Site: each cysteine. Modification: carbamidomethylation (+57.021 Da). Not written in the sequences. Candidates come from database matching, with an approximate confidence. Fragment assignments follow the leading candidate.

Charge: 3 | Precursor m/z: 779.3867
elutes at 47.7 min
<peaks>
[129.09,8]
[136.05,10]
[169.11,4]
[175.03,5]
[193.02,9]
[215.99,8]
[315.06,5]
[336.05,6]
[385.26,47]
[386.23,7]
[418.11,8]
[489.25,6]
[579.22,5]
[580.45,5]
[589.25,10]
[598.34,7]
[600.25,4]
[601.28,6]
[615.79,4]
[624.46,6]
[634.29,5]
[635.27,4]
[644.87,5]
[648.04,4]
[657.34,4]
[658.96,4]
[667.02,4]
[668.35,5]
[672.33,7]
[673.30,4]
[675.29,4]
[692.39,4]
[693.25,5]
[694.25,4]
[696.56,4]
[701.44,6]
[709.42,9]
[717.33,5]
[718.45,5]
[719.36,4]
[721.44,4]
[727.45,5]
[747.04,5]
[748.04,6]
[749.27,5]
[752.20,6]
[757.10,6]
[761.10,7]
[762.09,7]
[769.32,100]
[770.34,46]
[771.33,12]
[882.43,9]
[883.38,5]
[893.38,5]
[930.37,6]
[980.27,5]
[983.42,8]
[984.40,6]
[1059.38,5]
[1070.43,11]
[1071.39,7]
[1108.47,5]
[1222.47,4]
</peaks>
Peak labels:
175.03: y1 +R
385.26: y3 +PI
193.02: y3²⁺
601.28: y5 +TD
672.33: y6 +A
769.32: y7 +P
882.43: y8 +L
983.42: y9 +T
1070.43: y10 +S
215.99: b2 +SK
579.22: b5 +EAY
693.25: b6 +N
893.38: b8 +EA
980.27: b9 +S
1108.47: b10 +Q
598.34: b11²⁺ +S
675.29: b6-H2O
589.25: b11-H2O²⁺
136.05: immonium Y
386.23: y3 13C
770.34: y7 13C
883.38: y8 13C
1071.39: y10 13C
Peptide matches: {"SKEAYNEASQSASTLPATDPIR": "99%"}
Chemical formula: C98H158N28O38
Calculated monoisotopic mass: 2335.1292 Da
Precursor error: +3.9 ppm
Explained intensity: 60%
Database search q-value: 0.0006
Protein match: 14-3-3 domain-containing protein (A0A913XGI1)
Residues: 149-170
Species: Exaiptasia diaphana
Neutral mass: 2335.138 Da

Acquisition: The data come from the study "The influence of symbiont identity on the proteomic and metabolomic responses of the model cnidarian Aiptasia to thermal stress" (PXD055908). The sample originates from Exaiptasia diaphana. Digestion: trypsin. MS instrument: Orbitrap Fusion Lumos | fragmentation: HCD. Expect fragment mass errors of up to 0.5 m/z.